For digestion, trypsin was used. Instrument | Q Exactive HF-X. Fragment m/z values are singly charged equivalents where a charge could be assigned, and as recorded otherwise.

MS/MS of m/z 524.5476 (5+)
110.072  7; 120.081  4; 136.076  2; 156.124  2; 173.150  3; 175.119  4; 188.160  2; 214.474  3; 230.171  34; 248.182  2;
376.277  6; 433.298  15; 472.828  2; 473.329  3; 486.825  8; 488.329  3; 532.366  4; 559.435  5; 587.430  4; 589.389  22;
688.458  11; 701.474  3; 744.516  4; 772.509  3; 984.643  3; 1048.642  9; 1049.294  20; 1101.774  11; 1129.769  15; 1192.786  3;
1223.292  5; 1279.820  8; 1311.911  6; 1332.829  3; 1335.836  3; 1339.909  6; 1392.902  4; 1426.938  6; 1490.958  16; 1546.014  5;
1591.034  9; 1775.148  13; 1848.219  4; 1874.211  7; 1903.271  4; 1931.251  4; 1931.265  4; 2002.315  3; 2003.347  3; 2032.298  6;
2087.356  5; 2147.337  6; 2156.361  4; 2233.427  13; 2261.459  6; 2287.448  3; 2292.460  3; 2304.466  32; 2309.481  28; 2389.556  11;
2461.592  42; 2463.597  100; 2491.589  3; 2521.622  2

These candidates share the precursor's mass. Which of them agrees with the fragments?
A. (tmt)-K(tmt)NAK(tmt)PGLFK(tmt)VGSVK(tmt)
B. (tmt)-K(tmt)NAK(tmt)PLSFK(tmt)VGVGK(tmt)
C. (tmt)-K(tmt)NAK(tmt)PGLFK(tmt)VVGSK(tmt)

Final answer: B, (tmt)-K(tmt)NAK(tmt)PLSFK(tmt)VGVGK(tmt).

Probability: 0.99
Annotated peaks: 120.08 = immonium F, 230.17 = cleaved tag, 376.28 = y1+, 433.30 = y2+, 532.37 = y3+, 559.44 = a1+, 587.43 = b1+, 589.39 = y4+, 688.46 = y5+, 701.47 = b2+, 744.52 = a3+, 772.51 = b3+, 1101.77 = a4+, 1129.77 = b4+, 1192.79 = y7+, 1279.82 = y8+, 1311.91 = a6+, 1339.91 = b6+, 1392.90 = y9+, 1426.94 = b7+, 1903.27 = a9+, 1931.27 = b9+, 2032.30 = y13+, 2087.36 = b11+